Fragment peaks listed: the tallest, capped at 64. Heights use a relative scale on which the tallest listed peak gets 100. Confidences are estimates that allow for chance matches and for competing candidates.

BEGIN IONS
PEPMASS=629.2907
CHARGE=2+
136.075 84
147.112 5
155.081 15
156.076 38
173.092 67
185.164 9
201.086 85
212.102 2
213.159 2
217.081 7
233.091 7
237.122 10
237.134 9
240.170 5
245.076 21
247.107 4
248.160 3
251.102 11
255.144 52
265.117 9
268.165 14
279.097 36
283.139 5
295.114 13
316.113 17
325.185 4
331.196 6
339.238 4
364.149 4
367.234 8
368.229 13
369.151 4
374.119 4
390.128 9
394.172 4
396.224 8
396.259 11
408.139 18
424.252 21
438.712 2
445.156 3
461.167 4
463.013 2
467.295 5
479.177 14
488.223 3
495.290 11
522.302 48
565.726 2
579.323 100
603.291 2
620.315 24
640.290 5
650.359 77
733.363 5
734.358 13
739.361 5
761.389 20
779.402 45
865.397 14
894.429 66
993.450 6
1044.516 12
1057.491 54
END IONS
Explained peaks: 156.076 -> y1+; 255.144 -> y2+; 368.229 -> y3+; 522.302 -> y5+; 579.323 -> y6+; 650.359 -> y7+; 779.402 -> y8+; 894.429 -> y9+; 1057.491 -> y10+; 201.086 -> b2+; 364.149 -> b3+; 479.177 -> b4+; 237.134 -> y2-H2O+; 761.389 -> y8-H2O+; 438.712 -> y9-H2O++; 461.167 -> b4-H2O+; 173.092 -> a2+; 155.081 -> int(GP); 185.164 -> int(IV-CO); 212.102 -> int(GPG); 213.159 -> int(IV); 217.081 -> int(DE-CO); 245.076 -> int(DE); 251.102 -> int(YD-CO); 268.165 -> int(PGI); 279.097 -> int(YD); 283.139 -> int(AGPG); 316.113 -> int(DEA); 325.185 -> int(GPGI); 367.234 -> int(PGIV); 390.128 -> int(EYD-H2O); 408.139 -> int(EYD); 136.075 -> immonium Y
Match: AEYDEAGPGIVH
Estimated probability: 0.99
Other contenders: n/a
Elemental formula: C55H80N14O20 | Error: -0.4 ppm | Share of listed intensity explained: 81% | Bonds covered: 9 of 11 | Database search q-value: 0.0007 | Neutral mass: 1256.567 Da | Specificity: one end was not made by the enzyme

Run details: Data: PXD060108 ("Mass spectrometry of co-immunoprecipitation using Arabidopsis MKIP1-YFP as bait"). The sample was sourced from Arabidopsis thaliana. Recorded for this sample: strain: Col-0; extract: anti-YFP co-immunoprecipitate. Digestion of the proteins employed trypsin. MS used: Q Exactive. Fragments with a clear isotope pattern were recalculated as singly charged ions.